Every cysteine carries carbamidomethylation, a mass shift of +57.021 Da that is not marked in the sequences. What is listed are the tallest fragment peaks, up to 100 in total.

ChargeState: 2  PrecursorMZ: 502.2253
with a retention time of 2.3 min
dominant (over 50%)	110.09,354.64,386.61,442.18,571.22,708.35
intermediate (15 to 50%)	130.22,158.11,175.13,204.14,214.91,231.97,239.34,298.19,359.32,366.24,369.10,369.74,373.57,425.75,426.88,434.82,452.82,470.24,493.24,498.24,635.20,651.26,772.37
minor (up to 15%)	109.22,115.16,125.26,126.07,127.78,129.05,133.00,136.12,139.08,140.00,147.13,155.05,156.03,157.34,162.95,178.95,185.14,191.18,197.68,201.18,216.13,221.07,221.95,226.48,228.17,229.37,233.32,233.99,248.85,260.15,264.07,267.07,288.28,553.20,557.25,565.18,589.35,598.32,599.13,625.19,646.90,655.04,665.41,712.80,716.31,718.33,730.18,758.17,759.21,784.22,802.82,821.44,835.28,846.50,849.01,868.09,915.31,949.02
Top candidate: ACHEM[Oxidation]ALR [0.99]
Modifications: oxidation on M5
Chemical formula: C39H66N14O13S2
Share of listed intensity explained: 30%
Bond coverage: 6 of 7
Annotation:
110.09 immonium H
158.11 y1-NH3
175.13 y1
204.14 a2
231.97 b2
288.28 y2
359.32 y3
369.10 b3
386.61 y6++
493.24 precursor-H2O++
498.24 b4
635.20 y5
716.31 b6
772.37 y6
915.31 y7-NH3

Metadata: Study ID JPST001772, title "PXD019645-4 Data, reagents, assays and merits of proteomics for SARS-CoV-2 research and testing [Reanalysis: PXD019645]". Peptides were produced with trypsin as the protease. Instrument for these spectra: Orbitrap Fusion Lumos. The fragment scans are low resolution (about ±0.5 m/z).